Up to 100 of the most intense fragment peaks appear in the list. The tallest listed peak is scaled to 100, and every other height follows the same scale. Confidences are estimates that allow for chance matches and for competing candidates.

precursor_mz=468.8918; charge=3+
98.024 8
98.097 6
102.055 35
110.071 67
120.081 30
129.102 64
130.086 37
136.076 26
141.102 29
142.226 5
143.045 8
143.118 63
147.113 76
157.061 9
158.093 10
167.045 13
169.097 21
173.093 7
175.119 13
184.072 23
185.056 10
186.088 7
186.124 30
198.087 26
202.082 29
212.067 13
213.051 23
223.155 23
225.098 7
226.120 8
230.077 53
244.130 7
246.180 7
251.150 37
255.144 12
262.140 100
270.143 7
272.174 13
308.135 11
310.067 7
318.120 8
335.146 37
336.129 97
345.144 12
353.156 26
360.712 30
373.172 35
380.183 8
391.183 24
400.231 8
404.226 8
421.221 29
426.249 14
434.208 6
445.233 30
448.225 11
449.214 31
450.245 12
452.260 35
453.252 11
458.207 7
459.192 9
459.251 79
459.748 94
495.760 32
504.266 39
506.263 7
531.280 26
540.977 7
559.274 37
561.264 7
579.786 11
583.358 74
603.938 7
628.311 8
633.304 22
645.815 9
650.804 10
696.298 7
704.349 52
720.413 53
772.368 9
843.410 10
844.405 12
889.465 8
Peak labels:
147.113 y1+
262.140 y2+
391.183 y3+
504.266 y4+
633.304 y5+
704.349 y6+
889.465 y7+
445.233 y7++
495.760 y8++
531.280 y9++
645.815 y11++
230.077 b2+
772.368 b7+
129.102 y1-H2O+
130.086 y1-NH3+
244.130 y2-H2O+
373.172 y3-H2O+
579.786 y10-NH3++
212.067 b2-H2O+
213.051 b2-NH3+
202.082 a2+
102.055 Imm-E
Candidate: NDNATK(+57.02)AELEDK (confidence 0.90)
Modified residues: carbamidomethylation on K6
Formula: C56H93N17O25
Precursor mass error: +0.5 ppm
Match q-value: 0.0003
Protein's organism: Helicobacter pylori
Observed mass: 1403.654 Da
Order taken from the database: none

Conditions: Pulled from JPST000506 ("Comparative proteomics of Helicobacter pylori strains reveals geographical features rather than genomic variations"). Experimental condition: organism: Helicobacter pylori. The protein sample was treated with trypsin for digestion.